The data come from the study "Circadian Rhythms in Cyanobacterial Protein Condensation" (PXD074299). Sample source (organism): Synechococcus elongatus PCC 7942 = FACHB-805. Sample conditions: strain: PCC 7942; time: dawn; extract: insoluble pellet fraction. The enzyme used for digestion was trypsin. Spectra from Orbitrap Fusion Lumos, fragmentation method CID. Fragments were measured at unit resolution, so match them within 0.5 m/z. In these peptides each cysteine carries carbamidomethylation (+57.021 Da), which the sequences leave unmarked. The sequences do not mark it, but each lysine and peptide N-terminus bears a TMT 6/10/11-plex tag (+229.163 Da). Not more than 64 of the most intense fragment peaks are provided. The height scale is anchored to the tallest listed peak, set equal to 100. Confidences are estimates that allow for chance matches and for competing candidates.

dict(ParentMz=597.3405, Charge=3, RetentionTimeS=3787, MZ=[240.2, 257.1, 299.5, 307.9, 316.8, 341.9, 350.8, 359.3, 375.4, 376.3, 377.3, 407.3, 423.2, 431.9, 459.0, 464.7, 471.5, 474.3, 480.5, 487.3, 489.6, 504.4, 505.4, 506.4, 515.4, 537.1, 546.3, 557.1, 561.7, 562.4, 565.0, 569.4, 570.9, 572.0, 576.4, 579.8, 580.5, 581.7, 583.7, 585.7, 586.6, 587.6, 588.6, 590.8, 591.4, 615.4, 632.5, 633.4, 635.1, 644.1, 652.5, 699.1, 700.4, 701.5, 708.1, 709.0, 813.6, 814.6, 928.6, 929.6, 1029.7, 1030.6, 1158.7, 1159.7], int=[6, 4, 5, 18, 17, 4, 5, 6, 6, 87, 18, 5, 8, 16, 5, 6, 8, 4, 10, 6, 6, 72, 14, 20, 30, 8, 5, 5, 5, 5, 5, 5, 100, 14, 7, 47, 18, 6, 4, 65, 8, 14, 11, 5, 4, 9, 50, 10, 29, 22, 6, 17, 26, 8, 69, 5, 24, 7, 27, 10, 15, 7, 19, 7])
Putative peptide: LQTQLDTEQQK
Confidence in the match: 99%
Other possibilities: -
Modifications: only the fixed ones
Calculated mass: 1788.9987 Da
Intensity explained: 75%
Explained peaks:
316.8 y3^2
359.3 y1-17
376.3 y1
377.3 y1 isotope
407.3 b5^2
431.9 y5^2
464.7 b6^2
471.5 b2
480.5 y6-18^2
489.6 y6^2
504.4 y2
505.4 y2 isotope
506.4 b7-18^2
515.4 b7^2
537.1 y7-18^2
570.9 b8-18^2
579.8 b8^2
615.4 y3-17
632.5 y3
633.4 y3 isotope
635.1 b9-18^2
644.1 b9^2
699.1 b10-18^2
700.4 b4
701.5 b4 isotope
708.1 b10^2
813.6 b5
814.6 b5 isotope
928.6 b6
929.6 b6 isotope
1029.7 b7
1030.6 b7 isotope
1158.7 b8
1159.7 b8 isotope